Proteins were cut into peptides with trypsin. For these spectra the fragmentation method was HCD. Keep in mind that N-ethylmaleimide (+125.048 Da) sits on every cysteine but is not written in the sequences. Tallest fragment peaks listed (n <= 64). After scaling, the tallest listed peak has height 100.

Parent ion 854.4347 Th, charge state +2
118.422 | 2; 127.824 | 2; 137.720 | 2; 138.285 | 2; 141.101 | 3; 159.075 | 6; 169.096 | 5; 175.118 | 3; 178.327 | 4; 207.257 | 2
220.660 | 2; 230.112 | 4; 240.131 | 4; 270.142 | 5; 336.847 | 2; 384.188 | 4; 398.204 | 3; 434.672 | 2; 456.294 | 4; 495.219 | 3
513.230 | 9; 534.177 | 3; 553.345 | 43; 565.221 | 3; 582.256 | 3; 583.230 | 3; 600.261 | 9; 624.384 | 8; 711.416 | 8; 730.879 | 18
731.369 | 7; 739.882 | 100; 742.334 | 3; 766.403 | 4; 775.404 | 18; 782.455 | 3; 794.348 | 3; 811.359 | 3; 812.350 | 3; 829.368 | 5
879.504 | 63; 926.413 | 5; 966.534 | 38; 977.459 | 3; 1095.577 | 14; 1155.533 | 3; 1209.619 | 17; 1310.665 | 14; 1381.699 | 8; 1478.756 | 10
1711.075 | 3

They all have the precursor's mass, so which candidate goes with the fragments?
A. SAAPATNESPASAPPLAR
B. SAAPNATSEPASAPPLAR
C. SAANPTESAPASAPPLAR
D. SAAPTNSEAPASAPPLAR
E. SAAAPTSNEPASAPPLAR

A.

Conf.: 99%
Labelled peaks: 175.118 y(1), 456.294 y(4), 553.345 y(5), 624.384 y(6), 711.416 y(7), 782.455 y(8), 879.504 y(9), 966.534 y(10), 1095.577 y(11), 1209.619 y(12), 1310.665 y(13), 1381.699 y(14), 1478.756 y(15), 739.882 y(15) 2+, 775.404 y(16) 2+, 159.075 b(2), 230.112 b(3), 398.204 b(5), 742.334 b(8), 829.368 b(9), 926.413 b(10), 1155.533 b(13), 730.879 y(15)-H2O 2+, 731.369 y(15)-NH3 2+, 766.403 y(16)-H2O 2+, 811.359 b(9)-H2O, 812.350 b(9)-NH3, 141.101 int. AP-CO, 169.096 int. AP, 270.142 int. PAT, 384.188 int. PATN, 513.230 int. PATNE, 600.261 int. PATNES